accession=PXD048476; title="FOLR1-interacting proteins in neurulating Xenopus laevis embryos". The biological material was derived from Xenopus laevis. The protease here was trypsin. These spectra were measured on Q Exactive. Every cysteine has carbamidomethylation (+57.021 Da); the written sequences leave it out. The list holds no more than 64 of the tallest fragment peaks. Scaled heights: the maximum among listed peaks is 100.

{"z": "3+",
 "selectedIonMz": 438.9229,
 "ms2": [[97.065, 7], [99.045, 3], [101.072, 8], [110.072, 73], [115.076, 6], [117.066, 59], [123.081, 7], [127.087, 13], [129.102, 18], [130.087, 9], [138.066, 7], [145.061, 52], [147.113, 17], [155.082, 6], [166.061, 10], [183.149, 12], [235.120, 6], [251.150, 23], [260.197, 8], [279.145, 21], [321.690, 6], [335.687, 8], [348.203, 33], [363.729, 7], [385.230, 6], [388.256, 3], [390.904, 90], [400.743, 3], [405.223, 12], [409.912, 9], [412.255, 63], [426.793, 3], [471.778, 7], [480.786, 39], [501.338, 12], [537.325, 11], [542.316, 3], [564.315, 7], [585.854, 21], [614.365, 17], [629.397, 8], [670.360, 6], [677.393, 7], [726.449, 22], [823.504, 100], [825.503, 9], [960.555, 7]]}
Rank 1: SGPIHPPQIQLK - 99%
PTMs: none
Calculated monoisotopic mass: 1313.7456 Da
Matched intensity: 85%
Bonds covered: 11 of 11
Protein: Vitellogenin-A1 (LOC108714181, A0A1L8GLM1)
Protein positions: 269-280
Precursor neutral mass: 1313.747 Da
Order taken from the database: none
Marked peaks: y7 at 823.504; y10^3 at 390.904; imm(H) at 110.072; y7^2 at 412.255; a2 at 117.066; b2 at 145.061; y8^2 at 480.786; internal-PIH at 348.203; internal-IH at 251.150; y6 at 726.449; y10^2 at 585.854; y1-H2O at 129.102; y11^2 at 614.365; y1 at 147.113; internal-GP-CO at 127.087; y4 at 501.338; internal-GPIH at 405.223; y9^2 at 537.325; y1-NH3 at 130.087; y11^3 at 409.912; imm(Q) at 101.072; y2 at 260.197; y5 at 629.397; internal-PPQIQ at 564.315; y8 at 960.555; y6^2 at 363.729; internal-GP at 155.082; internal-HP at 235.120; y3 at 388.256